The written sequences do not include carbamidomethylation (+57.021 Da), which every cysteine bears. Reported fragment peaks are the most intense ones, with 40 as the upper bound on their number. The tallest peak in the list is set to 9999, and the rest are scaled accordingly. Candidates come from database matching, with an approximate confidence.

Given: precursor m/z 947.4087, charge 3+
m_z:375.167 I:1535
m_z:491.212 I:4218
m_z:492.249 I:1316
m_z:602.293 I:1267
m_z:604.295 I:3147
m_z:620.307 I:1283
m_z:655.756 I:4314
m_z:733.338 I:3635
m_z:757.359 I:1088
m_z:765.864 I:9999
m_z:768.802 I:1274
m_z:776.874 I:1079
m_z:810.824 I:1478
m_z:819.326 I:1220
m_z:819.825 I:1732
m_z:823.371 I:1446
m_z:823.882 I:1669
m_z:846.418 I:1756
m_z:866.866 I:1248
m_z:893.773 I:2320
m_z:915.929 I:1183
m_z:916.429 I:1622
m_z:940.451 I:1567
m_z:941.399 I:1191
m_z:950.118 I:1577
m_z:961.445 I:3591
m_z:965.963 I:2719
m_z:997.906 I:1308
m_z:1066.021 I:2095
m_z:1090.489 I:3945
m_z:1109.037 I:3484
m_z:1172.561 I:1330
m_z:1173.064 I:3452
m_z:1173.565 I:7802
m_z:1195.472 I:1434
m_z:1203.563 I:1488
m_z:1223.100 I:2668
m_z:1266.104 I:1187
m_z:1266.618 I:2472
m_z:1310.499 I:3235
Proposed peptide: no confident match
Precursor neutral mass: 2839.204 Da

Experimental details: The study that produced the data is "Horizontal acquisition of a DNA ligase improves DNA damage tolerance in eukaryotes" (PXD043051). The origin of the sample is Adineta vaga. Digestion enzyme: trypsin. Run on timsTOF Pro.